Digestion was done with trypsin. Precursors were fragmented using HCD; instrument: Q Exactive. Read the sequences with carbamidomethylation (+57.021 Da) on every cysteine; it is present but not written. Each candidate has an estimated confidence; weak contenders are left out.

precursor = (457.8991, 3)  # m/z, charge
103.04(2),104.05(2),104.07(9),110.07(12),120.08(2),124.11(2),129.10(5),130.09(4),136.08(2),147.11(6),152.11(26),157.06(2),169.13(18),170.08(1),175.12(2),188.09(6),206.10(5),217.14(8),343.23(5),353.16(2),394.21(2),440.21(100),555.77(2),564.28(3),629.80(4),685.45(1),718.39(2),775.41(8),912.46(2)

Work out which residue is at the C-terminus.
K = lysine.

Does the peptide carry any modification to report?
Yes. The peptide carries the following: crotonylation on K11.

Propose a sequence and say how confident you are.
LMTNHGGGNFK[Crotonyl]K (secure, 99%)

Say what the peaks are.
immonium M 104.05
immonium H 110.07
immonium F 120.08
y1-H2O+ 129.10
y1-NH3+ 130.09
y1+ 147.11
a2+ 217.14
y2+ 343.23
internal TNH 353.16
y10-NH3++ 555.77
y10++ 564.28
y11++ 629.80
y6+ 718.39
y7+ 775.41

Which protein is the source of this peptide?
Histidine--tRNA ligase (hisS, P60908), residues 360 to 371.

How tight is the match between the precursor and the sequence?
Calculation gives m/z 457.8994, hence an error of -0.8 ppm.

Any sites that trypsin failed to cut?
There are none.